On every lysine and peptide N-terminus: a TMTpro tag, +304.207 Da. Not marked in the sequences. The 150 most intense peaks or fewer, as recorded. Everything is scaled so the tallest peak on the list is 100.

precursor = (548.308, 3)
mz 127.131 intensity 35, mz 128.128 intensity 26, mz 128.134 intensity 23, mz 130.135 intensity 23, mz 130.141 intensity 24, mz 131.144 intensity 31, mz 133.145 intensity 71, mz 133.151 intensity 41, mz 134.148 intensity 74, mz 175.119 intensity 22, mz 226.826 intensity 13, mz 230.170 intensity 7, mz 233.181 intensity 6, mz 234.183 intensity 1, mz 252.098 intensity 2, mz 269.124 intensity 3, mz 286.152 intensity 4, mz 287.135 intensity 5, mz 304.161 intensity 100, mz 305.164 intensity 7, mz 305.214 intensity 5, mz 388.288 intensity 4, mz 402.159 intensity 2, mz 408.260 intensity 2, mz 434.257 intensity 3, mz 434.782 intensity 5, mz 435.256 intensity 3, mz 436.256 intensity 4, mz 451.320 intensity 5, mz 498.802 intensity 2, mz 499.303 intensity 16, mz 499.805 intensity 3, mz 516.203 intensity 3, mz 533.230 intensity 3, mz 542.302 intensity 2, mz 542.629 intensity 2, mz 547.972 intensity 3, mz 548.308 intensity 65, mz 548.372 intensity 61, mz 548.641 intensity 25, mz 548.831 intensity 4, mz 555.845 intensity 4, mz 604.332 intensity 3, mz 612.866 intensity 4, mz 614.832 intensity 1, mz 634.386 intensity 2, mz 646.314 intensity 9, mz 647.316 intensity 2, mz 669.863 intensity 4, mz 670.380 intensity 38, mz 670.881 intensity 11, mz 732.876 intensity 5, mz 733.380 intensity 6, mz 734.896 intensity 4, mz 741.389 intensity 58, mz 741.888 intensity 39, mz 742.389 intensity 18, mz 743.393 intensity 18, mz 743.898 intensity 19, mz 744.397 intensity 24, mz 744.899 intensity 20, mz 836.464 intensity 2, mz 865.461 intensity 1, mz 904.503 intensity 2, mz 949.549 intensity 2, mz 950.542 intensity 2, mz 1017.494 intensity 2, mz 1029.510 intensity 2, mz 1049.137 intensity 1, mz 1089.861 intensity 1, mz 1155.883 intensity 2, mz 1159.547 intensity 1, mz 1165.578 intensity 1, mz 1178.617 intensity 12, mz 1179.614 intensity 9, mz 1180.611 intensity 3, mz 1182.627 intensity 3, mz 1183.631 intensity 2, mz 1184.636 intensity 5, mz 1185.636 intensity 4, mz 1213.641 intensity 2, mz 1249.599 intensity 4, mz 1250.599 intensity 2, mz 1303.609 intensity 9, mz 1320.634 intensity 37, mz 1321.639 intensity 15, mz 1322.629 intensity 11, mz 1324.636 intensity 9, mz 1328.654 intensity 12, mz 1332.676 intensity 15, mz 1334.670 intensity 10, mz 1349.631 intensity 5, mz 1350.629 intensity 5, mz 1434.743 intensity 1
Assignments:
| m/z | ion |
|---|---|
| 127.131 | reporter ion |
| 128.128 | reporter ion |
| 128.134 | reporter ion |
| 130.135 | reporter ion |
| 130.141 | reporter ion |
| 131.144 | reporter ion |
| 133.145 | reporter ion |
| 133.151 | reporter ion |
| 134.148 | reporter ion |
| 175.119 | y1 |
| 286.152 | y2-18 |
| 287.135 | y2-17 |
| 304.161 | y2 |
| 305.164 | y2 isotope |
| 305.214 | whole tag |
| 402.159 | y3-17 |
| 408.260 | a1 |
| 434.782 | b2^2+ |
| 436.256 | b1 |
| 499.303 | b3^2+ |
| 499.805 | b3^2+ isotope |
| 516.203 | y4-17 |
| 533.230 | y4 |
| 542.302 | precursor-18^3+ |
| 542.629 | precursor-17^3+ |
| 548.308 | precursor^3+ |
| 548.641 | precursor^3+ isotope |
| 555.845 | b4^2+ |
| 604.332 | y7^2+ |
| 612.866 | b5^2+ |
| 646.314 | y5 |
| 647.316 | y5 isotope |
| 670.380 | b6^2+ |
| 670.881 | b6^2+ isotope |
| 734.896 | b7^2+ |
Call: MKEINDER
Probability: 99%
Molecular formula: C57[13C]14H121N15[15N]4O22S; Theoretical neutral mass: 1641.9005 Da; Matched intensity: 57%; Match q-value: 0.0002; From protein: Hypthetical protein (Bd2100, Q6MLB4); Protein positions: 338-345; Taxon: Bdellovibrio bacteriovorus; Observed mass: 1641.902 Da; Residues whose order the peaks leave open: none

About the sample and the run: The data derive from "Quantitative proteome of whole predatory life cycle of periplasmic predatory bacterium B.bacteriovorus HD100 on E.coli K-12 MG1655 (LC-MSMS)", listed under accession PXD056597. Sample species: Bdellovibrio bacteriovorus HD100. Sample details: strain: HD100 and K-12 MG1655; material: cell pellet; genotype: wild type; medium: Ca/HEPES buffer. The peptides come from proteins digested with trypsin. MS instrument: Orbitrap Fusion Lumos.